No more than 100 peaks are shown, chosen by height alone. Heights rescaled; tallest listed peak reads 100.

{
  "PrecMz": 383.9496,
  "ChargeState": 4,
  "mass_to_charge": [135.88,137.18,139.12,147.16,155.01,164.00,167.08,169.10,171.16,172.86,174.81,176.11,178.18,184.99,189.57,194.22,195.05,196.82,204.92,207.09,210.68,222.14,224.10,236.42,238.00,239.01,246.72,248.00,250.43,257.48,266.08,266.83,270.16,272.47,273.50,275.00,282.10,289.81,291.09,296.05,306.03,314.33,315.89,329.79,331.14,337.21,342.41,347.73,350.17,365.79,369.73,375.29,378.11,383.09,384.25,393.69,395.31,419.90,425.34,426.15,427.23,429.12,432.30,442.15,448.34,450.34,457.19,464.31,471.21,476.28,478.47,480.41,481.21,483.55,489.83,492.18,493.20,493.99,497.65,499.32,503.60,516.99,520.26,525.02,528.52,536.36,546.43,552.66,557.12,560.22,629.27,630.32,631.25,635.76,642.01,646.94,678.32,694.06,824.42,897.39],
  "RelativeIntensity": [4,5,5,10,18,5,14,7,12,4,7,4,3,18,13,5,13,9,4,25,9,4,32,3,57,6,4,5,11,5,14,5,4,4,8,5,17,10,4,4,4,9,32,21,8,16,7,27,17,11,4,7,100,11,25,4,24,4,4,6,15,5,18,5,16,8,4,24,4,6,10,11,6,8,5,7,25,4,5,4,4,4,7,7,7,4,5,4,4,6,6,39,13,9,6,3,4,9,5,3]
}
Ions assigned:
184.99	y1 +R(+10.01)
282.10	y2 +P
429.12	y3 +M(+15.99)
694.06	y5 +HQ
347.73	y5^2+
224.10	b2 +GR(+10.01)
378.11	b4 +PG
189.57	b4^2+
238.00	b5^2+ +P
450.34	b13^3+
167.08	y1-H2O
207.09	b2-NH3
314.33	b7-H2O^2+
350.17	a4
480.41	y8^2+ or b10-NH3^2+
Proposed sequence: GR(+10.01)PGPVAGHHQM(+15.99)PR(+10.01)
How sure: firm, 99%
Modifications: a heavy SILAC label on R2, oxidation on M12 and a heavy SILAC label on R14; Calculated mass: 1531.7693 Da; Cleavages seen: 7 of 13; Protein match: Protein transport protein Sec31A (SEC31A, O94979); Position in protein: 812-825; Protein's organism: Homo sapiens

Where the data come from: The sample is from Homo sapiens. What were the spectra measured on? Orbitrap Fusion. Fragments were measured at unit resolution, so match them within 0.5 m/z.